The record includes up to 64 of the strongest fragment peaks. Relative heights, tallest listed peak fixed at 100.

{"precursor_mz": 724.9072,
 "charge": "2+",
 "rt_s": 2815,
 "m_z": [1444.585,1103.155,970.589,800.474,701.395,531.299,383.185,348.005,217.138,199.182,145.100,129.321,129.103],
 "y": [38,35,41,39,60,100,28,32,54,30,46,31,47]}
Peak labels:
m/z 531.299: y5
m/z 701.395: y7 +GL
m/z 800.474: y8 +V
m/z 970.589: y10 +GI
m/z 129.103: y1-18
m/z 217.138: a2
Rank 1: MLSFGIVGLPMVGK (confidence 90%)
Mods: none
Elemental formula: C67H113N15O16S2
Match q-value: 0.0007
Measured neutral mass: 1447.800 Da

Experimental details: Source organism: Desulfofundulus sp. TPOSR. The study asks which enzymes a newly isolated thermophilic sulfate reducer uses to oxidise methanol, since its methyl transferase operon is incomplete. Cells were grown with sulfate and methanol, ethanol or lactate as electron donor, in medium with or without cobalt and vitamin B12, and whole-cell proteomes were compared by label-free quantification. The sample: strain: TPOSR (DSM 110707); genome: GCF_011393055.1; material: cells; treatment: lactate (20 mM) as electron donor; time: mid-exponential phase. The sample was digested using trypsin. Instrument: Orbitrap Exploris 480, HCD.